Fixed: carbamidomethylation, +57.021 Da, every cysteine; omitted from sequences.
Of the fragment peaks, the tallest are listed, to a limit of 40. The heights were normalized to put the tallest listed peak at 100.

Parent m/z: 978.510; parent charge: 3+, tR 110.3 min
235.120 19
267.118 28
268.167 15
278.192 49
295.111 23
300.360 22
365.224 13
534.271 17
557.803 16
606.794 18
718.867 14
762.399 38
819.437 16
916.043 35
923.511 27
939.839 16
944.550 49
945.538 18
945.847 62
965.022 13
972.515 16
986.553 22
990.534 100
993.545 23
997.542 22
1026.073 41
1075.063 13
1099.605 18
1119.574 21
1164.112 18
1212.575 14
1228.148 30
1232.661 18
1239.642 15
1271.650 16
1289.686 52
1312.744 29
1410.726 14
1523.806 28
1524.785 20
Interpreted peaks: y3 +PSR[Label:13C(6)] = 365.224, y10 = 990.534, y11 +E = 1119.574, y12 +L = 1232.661, y13 +G = 1289.686, y15 +PH = 1523.806, y15^2+ = 762.399, y19^2+ = 997.542, b3 +GPI = 268.167, b13 = 1410.726, y24-H3PO4^2+ = 1228.148, b13-H3PO4 = 1312.744, b18-H3PO4^2+ = 923.511, precursor-H3PO4^3+ = 945.847, precursor-H2O^3+ = 972.515, int(PH) = 235.120, int(PHGLE) = 534.271
Top candidate: GPILGS[Phospho]PHTPLFLPHGLEPEAGGTLPSR[Label:13C(6)] [60%] / GPILGSPHT[Phospho]PLFLPHGLEPEAGGTLPSR[Label:13C(6)] [20%]
Precursor neutral mass: 2932.508 Da

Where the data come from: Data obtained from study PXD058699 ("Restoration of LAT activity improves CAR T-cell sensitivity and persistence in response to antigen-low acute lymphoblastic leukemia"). Sample organism: Homo sapiens. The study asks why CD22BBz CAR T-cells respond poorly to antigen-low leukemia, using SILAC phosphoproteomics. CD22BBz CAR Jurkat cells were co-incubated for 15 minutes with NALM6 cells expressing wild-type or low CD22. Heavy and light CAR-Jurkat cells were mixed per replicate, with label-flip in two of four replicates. Sample conditions: strain: Jurkat (CD22BBz CAR clone) co-incubated with NALM6; material: cells; time: 15 min co-incubation; extract: phosphopeptides (TiO2 and Fe-NTA enrichment); fraction: high pH fraction 11. Peptides were produced with trypsin as the protease. Spectra were acquired by HCD fragmentation; the instrument was Q Exactive HF-X.